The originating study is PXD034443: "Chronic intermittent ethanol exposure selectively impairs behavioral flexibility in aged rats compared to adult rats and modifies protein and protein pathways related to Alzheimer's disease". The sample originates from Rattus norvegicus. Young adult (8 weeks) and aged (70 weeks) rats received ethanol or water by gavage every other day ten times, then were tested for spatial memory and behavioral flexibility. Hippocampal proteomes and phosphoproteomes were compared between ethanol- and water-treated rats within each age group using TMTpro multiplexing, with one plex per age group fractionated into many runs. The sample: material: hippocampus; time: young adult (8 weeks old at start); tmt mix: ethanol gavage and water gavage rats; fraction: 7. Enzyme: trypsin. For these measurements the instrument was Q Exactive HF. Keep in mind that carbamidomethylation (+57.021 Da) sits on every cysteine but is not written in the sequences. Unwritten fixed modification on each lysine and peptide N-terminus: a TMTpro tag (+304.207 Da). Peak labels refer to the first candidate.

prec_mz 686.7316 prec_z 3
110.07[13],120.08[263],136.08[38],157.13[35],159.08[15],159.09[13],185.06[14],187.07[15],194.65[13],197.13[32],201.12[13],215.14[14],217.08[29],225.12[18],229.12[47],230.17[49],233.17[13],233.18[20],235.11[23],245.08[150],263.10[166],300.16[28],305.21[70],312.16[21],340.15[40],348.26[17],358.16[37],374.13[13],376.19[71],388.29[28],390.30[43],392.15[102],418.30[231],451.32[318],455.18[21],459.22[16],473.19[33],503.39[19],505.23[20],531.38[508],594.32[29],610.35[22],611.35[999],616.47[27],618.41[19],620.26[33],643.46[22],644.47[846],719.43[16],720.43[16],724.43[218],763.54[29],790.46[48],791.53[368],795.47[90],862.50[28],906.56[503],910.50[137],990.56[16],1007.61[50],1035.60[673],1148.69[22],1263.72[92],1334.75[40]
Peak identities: 451.32 is y1 +K, 611.35 is y2 +C, 724.43 is y3 +I, 795.47 is y4 +A, 910.50 is y5 +D, 418.30 is b1 +I, 531.38 is b2 +I, 644.47 is b3 +I, 791.53 is b4 +F, 906.56 is b5 +D, 1035.60 is b6 +E, 1148.69 is b7 +I, 1263.72 is b8 +D, 1334.75 is b9 +A, 594.32 is y2-NH3, 390.30 is a1, 503.39 is a2, 616.47 is a3, 763.54 is a4, 1007.61 is a6, 159.08 is internal DA-CO, 187.07 is internal DA, 201.12 is internal ID-CO, 217.08 is internal DE-CO, 229.12 is internal ID, 235.11 is internal FD-CO, 245.08 is internal DE, 263.10 is internal FD, 300.16 is internal IDA, 340.15 is internal DEI-H2O, 358.16 is internal DEI, 374.13 is internal FDE-H2O, 376.19 is internal IFD, 392.15 is internal FDE, 473.19 is internal DEID, 505.23 is internal IFDE, 120.08 is imm F, 305.21 is intact tag
Putative peptide: IIIFDEIDAICK (confidence 99%)
Molecular formula: C82[13C]14H158N16[15N]4O26S | Theoretical neutral mass: 2057.1728 Da | Precursor mass error: +0.1 ppm | Explained intensity: 91% | Cleavages seen: 11 of 11 | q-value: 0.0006 | Measured neutral mass: 2057.173 Da | Residues whose order the peaks leave open: none